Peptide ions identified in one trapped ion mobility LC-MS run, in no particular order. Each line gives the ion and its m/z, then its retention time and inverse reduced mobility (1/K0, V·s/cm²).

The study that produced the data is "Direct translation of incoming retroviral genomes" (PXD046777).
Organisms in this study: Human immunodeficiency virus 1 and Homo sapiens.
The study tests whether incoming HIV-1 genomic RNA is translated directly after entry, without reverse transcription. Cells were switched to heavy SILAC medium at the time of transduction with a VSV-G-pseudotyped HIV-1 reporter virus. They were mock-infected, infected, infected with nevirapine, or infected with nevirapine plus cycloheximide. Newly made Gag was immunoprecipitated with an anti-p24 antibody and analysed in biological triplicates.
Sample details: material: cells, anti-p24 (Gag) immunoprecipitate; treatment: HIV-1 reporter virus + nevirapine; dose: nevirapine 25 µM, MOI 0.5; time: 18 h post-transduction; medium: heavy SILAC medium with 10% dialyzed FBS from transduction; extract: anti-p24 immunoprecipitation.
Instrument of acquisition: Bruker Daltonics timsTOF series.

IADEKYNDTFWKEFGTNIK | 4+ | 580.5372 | 26.2 min | 0.850
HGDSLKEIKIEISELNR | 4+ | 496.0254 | 21.7 min | 0.828
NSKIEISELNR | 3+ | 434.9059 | 12.0 min | 0.762